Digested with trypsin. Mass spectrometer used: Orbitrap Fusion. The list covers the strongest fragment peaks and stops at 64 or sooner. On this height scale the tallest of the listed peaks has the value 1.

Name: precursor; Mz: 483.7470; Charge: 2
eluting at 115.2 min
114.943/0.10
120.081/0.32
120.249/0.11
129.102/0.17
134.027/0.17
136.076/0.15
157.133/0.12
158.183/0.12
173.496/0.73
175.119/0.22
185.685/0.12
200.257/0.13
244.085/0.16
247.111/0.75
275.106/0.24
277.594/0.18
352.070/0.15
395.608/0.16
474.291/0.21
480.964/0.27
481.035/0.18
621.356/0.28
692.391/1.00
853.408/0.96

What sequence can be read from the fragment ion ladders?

The 2+ precursor at m/z 483.7470 corresponds to a neutral mass of 965.479 Da.

y ladder (C-terminus first), start = water + proton (19.018):
y1 175.119: +156.101 = R
y3 474.291: +299.172 = a mass that would fit L/I + W
y4 621.356: +147.065 = F
y5 692.391: +71.035 = A
y6 853.408: +161.017 = C(+58.01)
From the last y ion to the whole peptide (MH+): 113.08 = L/I

From these steps alone: LC(cm)AF<gap 299.172>R. L stands for leucine or isoleucine, which have the same mass.

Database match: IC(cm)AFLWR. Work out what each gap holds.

The gap of 299.172 is LW, calculated 299.163.
The peptide's calculated mass is 965.479 Da.

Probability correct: 99%
Peak annotations:
* 692.391 = y5
* 853.408 = y6
* 247.111 = a2
* 120.081 = imm. F
* 621.356 = y4
* 275.106 = b2
* 175.119 = y1
* 474.291 = y3